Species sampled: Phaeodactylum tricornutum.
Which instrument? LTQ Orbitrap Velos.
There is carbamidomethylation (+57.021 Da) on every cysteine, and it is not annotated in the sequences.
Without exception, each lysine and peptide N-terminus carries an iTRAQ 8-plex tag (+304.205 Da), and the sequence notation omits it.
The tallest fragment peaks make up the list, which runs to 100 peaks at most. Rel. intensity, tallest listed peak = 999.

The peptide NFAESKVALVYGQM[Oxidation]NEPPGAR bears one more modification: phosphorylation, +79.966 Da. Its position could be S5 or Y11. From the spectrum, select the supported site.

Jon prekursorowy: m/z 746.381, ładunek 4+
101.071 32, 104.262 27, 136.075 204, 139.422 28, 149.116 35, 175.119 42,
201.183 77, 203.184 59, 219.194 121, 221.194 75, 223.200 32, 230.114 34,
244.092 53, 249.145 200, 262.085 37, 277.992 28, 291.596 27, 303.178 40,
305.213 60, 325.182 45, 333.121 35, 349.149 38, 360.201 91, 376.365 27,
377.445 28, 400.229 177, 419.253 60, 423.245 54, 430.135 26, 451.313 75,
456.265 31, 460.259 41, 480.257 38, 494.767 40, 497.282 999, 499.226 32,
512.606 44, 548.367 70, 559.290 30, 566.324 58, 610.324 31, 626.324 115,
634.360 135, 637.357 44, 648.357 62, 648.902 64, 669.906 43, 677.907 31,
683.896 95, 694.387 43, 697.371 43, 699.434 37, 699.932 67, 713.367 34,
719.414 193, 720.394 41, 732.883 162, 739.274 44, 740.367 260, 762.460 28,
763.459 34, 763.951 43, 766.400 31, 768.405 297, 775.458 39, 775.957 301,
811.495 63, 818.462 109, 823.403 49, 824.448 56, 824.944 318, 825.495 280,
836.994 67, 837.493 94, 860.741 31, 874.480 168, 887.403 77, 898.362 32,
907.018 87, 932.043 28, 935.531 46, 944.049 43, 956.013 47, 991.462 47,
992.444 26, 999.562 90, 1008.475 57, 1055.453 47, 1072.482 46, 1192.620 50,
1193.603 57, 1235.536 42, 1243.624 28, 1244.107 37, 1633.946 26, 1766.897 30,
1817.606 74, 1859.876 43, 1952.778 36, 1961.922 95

S5 carries the modification: NFAES[Phospho]KVALVYGQM[Oxidation]NEPPGAR. b8(2+) at 768.405, b9(2+) at 824.944 and b10(2+) at 874.480 will fit S5 but will not fit Y11.

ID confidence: confident
Peak labels: [(101.071, "immonium Q"), (136.075, "immonium Y"), (175.119, "y1"), (244.092, "int NE"), (249.145, "y5(2+)"), (262.085, "int M[Oxidation]N"), (303.178, "y3"), (305.213, "cleaved tag"), (333.121, "int GQM[Oxidation]"), (349.149, "int YGQ"), (400.229, "y4"), (419.253, "b1"), (480.257, "y5-NH3"), (497.282, "y5"), (499.226, "y9-H2O(2+)"), (566.324, "b2"), (626.324, "y6"), (634.360, "b6-H3PO4(2+)"), (637.357, "b3"), (683.896, "b7-H3PO4(2+)"), (719.414, "b8-H3PO4(2+)"), (732.883, "b7(2+)"), (740.367, "y7"), (766.400, "b4"), (768.405, "b8(2+)"), (775.957, "b9-H3PO4(2+)"), (823.403, "y8-CH4SO"), (824.944, "b9(2+)"), (825.495, "b10-H3PO4(2+)"), (874.480, "b10(2+)"), (887.403, "y8"), (907.018, "b11-H3PO4(2+)"), (935.531, "b12-H3PO4(2+)"), (956.013, "b11(2+)"), (999.562, "b13-H3PO4(2+)"), (1008.475, "y10-CH4SO"), (1055.453, "y10-NH3"), (1072.482, "y10"), (1235.536, "y11"), (1243.624, "b16(2+)"), (1244.107, "b16(2+) isotope")]